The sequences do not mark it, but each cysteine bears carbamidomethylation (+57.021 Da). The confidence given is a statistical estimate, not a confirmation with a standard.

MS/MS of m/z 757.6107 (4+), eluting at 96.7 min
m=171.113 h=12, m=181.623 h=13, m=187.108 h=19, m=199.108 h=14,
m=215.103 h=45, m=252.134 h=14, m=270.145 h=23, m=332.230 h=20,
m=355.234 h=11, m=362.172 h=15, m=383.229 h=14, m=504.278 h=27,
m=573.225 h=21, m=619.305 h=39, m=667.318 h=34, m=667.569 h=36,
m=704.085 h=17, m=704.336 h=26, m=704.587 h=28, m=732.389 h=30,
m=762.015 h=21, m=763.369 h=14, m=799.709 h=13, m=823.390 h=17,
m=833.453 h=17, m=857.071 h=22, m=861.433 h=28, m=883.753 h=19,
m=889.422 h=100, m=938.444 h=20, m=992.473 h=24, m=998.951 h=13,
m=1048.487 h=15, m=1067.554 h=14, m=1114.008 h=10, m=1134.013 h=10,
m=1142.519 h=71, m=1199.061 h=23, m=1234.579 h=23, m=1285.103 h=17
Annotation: y3 = 332.230 | y5 = 504.278 | y6 = 619.305 | y7 = 732.389 | y8 = 861.433 | y9 = 992.473 | y18++ = 998.951 | y19++ = 1048.487 | y20++ = 1114.008 | y21++ = 1142.519 | y21+++ = 762.015 | y22++ = 1199.061 | y22+++ = 799.709 | y23++ = 1234.579 | y23+++ = 823.390 | y24++ = 1285.103 | y24+++ = 857.071 | y25+++ = 889.422 | y25++++ = 667.318 | y26+++ = 938.444 | y26++++ = 704.085 | b2 = 215.103 | b3 = 362.172 | y21-NH3++ = 1134.013 | a2 = 187.108 | int. IG = 171.113 | int. PT = 199.108 | int. PTA-H2O = 252.134 | int. PTA = 270.145 | int. PTAI = 383.229 | y25++++ M+1 = 667.569 | y26++++ M+1 = 704.336 | y26++++ M+2 = 704.587
Proposed sequence: VDFPTAIGMVLERDDGSTMMEIDGDKGK
Probability: 99%
Close rivals: nothing close
Mods: none | Elemental formula: C127H207N33O46S3 | Theoretical neutral mass: 3026.4035 Da | Explained intensity: 88% | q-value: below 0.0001 | Observed mass: 3026.414 Da | Stretches of unproven order: V1-D2, L11-M19, G24-D25, K26-K28

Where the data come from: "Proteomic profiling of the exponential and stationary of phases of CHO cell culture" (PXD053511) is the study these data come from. Biological source: Cricetulus griseus. Sample details: strain: CHO-K1GS (non-antibody producing); material: cell pellet; medium: CD FortiCHO with 4 mM L-glutamine; treatment: cycloheximide before harvest; dose: 100 µg/ml for 5 min; time: 96 h (exponential phase). Enzyme: trypsin. Recorded with HCD fragmentation (instrument: Orbitrap Eclipse).